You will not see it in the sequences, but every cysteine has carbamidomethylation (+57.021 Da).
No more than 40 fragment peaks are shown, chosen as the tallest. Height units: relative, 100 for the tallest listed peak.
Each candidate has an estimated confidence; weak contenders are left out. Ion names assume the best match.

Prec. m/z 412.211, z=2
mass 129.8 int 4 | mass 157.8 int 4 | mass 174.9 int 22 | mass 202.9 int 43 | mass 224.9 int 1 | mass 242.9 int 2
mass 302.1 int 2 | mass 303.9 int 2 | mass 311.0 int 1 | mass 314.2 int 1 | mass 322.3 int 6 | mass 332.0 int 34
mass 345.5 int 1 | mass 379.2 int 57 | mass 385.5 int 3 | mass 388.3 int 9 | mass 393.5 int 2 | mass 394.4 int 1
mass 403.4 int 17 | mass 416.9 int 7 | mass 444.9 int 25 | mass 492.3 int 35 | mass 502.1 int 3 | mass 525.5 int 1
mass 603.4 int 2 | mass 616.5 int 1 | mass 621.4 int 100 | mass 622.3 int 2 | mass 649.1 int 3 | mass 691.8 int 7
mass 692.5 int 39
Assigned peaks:
322.3: y(2) +FR
379.2: y(3) +G
492.3: y(4) +L
621.4: y(5) +E
692.5: y(6) +A
202.9: b(2) +MA
332.0: b(3) +E
444.9: b(4) +L
502.1: b(5) +G
649.1: b(6) +F
302.1: y(5)-H2O++
174.9: y(1) or a(2)
403.4: parent-H2O++
622.3: y(5) iso1
Proposed sequence: MAELGFR
Probability: 99%
PTMs: none; Calculated monoisotopic mass: 822.4058 Da; Share of listed intensity explained: 89%; Bond coverage: 6 of 6

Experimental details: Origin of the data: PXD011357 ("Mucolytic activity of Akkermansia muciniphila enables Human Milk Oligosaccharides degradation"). The sample under study is from Akkermansia muciniphila ATCC BAA-835. The study asks whether Akkermansia muciniphila can grow on human milk and degrade human milk oligosaccharides using its mucin-degrading enzymes. Label-free proteomics compared cells grown in basal medium with purified mucin (15 h) against cells grown with 10% human milk (48 h), with 4 biological replicates each and each gel lane cut into three slices. Recorded for this sample: strain: Muc T (ATCC BAA-835); material: cells; genotype: wild type; medium: basal medium with 0.5% purified mucin; time: 15 h. enzyme=trypsin. The measurements used LTQ Orbitrap as the mass spectrometer and CID for fragmentation. Low-resolution MS/MS; allow 0.5 m/z on fragment masses.